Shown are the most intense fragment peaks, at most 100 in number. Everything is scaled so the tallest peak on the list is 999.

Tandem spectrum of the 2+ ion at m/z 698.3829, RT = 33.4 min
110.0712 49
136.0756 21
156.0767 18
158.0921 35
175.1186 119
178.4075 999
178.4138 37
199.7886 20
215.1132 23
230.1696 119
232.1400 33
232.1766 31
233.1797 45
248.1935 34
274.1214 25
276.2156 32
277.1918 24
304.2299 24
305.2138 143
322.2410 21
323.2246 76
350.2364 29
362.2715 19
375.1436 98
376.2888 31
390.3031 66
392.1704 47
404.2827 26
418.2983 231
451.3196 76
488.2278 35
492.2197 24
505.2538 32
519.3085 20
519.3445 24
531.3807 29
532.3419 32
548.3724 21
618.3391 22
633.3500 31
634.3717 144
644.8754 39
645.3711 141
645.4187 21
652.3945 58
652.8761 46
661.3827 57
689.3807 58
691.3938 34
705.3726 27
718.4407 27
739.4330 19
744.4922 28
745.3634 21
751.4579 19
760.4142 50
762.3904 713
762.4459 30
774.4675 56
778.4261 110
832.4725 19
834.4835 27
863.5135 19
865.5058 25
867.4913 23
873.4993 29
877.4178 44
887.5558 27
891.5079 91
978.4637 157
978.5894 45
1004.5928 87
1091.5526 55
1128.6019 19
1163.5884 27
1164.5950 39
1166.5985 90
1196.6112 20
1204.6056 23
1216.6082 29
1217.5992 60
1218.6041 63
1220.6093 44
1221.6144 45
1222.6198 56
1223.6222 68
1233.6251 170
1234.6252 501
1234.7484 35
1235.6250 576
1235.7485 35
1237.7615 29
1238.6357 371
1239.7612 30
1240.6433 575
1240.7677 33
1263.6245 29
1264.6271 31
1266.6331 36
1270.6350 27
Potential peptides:
1) (tmtpro)-LTDGSILC(cam)GR: 0.99
Modified residues: a TMTpro tag on the N-terminus and carbamidomethylation on C8
Formula: C52[13C]7H103N15[15N]2O19S
Theoretical neutral mass: 1394.7512 Da
Precursor mass error: +0.0 ppm
Source protein: Ubiquitin carboxyl-terminal hydrolase 5 (USP5, P45974)
Cleavage: one end was not made by the enzyme
Order not fixed by the main ion series: none
Peak annotations: 175.1186 y1+, 232.1400 y2+, 392.1704 y3+, 505.2538 y4+, 618.3391 y5+, 705.3726 y6+, 762.3904 y7+, 877.4178 y8+, 978.4637 y9+, 418.2983 b1+, 519.3445 b2+, 634.3717 b3+, 691.3938 b4+, 778.4261 b5+, 891.5079 b6+, 1004.5928 b7+, 158.0921 y1-NH3+, 215.1132 y2-NH3+, 375.1436 y3-NH3+, 488.2278 y4-NH3+, 745.3634 y7-NH3+, 760.4142 b5-H2O+, 873.4993 b6-H2O+, 390.3031 a1+, 863.5135 a6+, 689.3807 parent-H2O++, 305.2138 whole tag

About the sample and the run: Species: Homo sapiens. Protein cleavage by trypsin. Acquisition details: instrument Orbitrap Fusion Lumos, fragmentation HCD.